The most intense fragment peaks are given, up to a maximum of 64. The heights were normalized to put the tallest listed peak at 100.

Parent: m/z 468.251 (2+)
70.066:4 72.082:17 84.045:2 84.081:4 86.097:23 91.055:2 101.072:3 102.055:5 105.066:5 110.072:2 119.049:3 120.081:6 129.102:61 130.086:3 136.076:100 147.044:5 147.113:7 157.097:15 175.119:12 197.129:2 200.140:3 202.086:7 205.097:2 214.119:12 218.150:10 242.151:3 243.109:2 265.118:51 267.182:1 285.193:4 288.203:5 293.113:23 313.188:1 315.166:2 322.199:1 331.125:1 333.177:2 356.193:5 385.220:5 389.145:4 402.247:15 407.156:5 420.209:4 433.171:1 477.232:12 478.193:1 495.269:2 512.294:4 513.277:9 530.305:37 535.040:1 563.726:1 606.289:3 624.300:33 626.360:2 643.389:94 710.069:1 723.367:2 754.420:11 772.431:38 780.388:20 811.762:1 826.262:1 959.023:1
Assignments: 84.05 imm. E-H2O, 86.10 imm. L/I, 101.07 imm. Q, 102.06 imm. E, 136.08 imm. Y, 175.12 y1, 242.15 internal-IQ, 243.11 internal-QN, 265.12 a2, 288.20 y2, 293.11 b2, 322.20 y5^2+, 356.19 internal-IQN, 385.22 y3-NH3, 402.25 y3, 512.29 y4-H2O, 513.28 y4-NH3, 530.31 y4, 626.36 y5-NH3, 643.39 y5, 754.42 y6-H2O, 772.43 y6
Proposed peptide: YEIQNIR
Chance of being right: 99%
Modified residues: none; Calculated mass: 934.4872 Da; Bonds covered: 6 of 6; Residues the ladder does not order: none
Likely interfering peptide: GVGVFGSDAK (2+), giving 147.11 y1, 157.10 b2, 214.12 b3, 218.15 y2, 313.19 b4, 333.18 y3, 420.21 y4, 477.23 y5, 624.30 y6, 723.37 y7, 780.39 y8

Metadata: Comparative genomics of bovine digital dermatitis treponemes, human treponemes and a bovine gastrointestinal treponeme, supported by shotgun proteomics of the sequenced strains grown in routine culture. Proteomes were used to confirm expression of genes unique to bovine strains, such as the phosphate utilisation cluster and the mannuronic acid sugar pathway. The digestion used trypsin. Instrument | Q Exactive.